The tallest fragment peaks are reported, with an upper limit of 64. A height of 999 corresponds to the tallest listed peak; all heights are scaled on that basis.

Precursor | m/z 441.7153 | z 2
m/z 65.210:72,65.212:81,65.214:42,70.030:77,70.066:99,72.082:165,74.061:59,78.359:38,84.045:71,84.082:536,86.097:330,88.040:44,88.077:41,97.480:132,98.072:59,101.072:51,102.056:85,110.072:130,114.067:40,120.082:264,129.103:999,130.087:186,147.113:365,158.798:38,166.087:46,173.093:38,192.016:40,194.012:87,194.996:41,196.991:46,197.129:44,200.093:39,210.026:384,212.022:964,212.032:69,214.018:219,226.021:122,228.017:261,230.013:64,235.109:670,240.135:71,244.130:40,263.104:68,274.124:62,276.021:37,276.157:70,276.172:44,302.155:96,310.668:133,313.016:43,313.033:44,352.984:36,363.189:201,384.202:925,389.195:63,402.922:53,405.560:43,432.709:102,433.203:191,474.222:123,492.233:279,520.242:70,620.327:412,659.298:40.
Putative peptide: FDKESEK
Reliability: 85%
Cleavages seen: 5 of 6
Residues whose order the peaks leave open: F1-D2
Ions assigned:
- y1 +K, 147.11
- y2 +E, 276.16
- y3 +S, 363.19
- y4 +E, 492.23
- y5 +K, 620.33
- y5++, 310.67
- b2 +FD, 263.10
- b4 +KE, 520.24
- y1-H2O, 129.10
- y1-NH3, 130.09
- y4-H2O, 474.22
- y5-NH3++, 302.16
- a2, 235.11
- prec-H2O++, 432.71
- prec-NH3++, 433.20
- immonium E-H2O, 84.05
- immonium K-NH3, 84.08
- immonium D, 88.04
- immonium E, 102.06
- immonium F, 120.08

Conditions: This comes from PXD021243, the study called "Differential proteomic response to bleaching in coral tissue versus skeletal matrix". Sample details: organism: Montipora capitata; material: skeletal matrix; treatment: non-bleached. Protease for the digest: trypsin. Acquisition details: instrument Q Exactive, fragmentation HCD.